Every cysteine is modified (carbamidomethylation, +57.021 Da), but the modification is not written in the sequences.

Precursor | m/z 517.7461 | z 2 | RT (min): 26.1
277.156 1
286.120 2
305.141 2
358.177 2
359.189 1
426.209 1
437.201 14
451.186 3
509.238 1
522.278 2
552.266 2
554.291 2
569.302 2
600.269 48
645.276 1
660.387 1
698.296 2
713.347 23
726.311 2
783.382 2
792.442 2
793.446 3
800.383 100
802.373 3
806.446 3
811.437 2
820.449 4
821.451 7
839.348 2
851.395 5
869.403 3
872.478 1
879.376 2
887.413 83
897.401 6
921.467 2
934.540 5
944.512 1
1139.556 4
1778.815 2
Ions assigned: 437.20 y3 +MMR, 600.27 y4 +Y, 713.35 y5 +L, 800.38 y6 +S, 887.41 y7 +S, 869.40 y7-H2O, 509.24 prec-NH3(2+), 277.16 int. LY
Best hit: FSSLYMMR - 99%
Mods: none
Elemental formula: C46H71N11O12S2
Monoisotopic mass: 1033.4725 Da
Mass error: +5.0 ppm
Share of listed intensity explained: 77%
Backbone bonds with an ion: 5 of 7
Observed mass: 1033.478 Da

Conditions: The origin of the sample is Phytophthora nicotianae. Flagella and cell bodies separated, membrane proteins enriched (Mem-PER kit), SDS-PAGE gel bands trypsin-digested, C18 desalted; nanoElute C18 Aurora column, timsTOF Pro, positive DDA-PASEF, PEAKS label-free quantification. Experimental condition: material: zoospore flagella membrane fraction; time: zoospore stage; medium: V8 liquid medium, then 2% water agar for 7 days, zoospores released in water; extract: membrane-enriched (Mem-PER), SDS-PAGE gel band in-gel tryptic digest. Digestion protease: trypsin. Measured on timsTOF Pro.